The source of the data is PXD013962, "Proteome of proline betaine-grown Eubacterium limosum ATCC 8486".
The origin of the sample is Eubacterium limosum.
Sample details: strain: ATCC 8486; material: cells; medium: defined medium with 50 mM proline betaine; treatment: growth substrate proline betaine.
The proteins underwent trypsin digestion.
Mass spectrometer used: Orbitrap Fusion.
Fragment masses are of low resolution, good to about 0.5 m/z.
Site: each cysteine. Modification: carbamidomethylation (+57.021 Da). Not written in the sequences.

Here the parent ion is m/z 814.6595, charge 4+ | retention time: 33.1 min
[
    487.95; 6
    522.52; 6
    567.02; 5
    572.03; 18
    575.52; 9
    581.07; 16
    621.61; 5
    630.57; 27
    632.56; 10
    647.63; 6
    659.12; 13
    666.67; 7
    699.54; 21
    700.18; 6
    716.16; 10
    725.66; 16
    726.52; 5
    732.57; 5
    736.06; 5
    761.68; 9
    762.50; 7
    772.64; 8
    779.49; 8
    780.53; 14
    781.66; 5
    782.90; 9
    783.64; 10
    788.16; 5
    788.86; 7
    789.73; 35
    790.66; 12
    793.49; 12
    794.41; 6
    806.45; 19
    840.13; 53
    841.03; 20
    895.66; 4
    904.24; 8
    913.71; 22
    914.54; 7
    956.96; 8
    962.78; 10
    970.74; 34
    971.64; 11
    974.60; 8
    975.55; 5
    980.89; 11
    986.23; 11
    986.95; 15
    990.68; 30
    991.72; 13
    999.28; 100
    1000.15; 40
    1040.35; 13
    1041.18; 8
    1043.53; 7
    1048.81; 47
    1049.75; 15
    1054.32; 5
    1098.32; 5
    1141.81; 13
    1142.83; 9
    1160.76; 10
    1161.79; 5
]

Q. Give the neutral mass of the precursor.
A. In daltons, 3254.609, from (m/z − 1.00728) × 4.

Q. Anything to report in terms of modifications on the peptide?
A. No modification to report.

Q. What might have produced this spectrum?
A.
* LWAPHAQAVSVVGNFNDWNPDAHPMLLQK (0.99)

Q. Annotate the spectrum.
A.
487.95,b9^2+
575.52,y10^2+
581.07,b11^2+
630.57,b12^2+
632.56,y5 or y11^2+
659.12,b13^2+
699.54,y18^3+
716.16,b14^2+
725.66,y12^2+
761.68,y20^3+
780.53,b15-H2O^2+
782.90,y13^2+
789.73,b15^2+
840.13,y14^2+
904.24,b17^2+
913.71,y15^2+
962.78,y26^3+
970.74,y16^2+
974.60,b9
975.55,b9 isotope
999.28,y17^2+
1043.53,b10-H2O
1048.81,y18^2+
1098.32,y19^2+
1141.81,y20^2+
1160.76,b11
1161.79,b11 isotope

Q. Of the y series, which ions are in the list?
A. y10, y12, y13, y14, y15, y16, y17, y18, y19, y20 and y26.

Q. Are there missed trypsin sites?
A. There are none.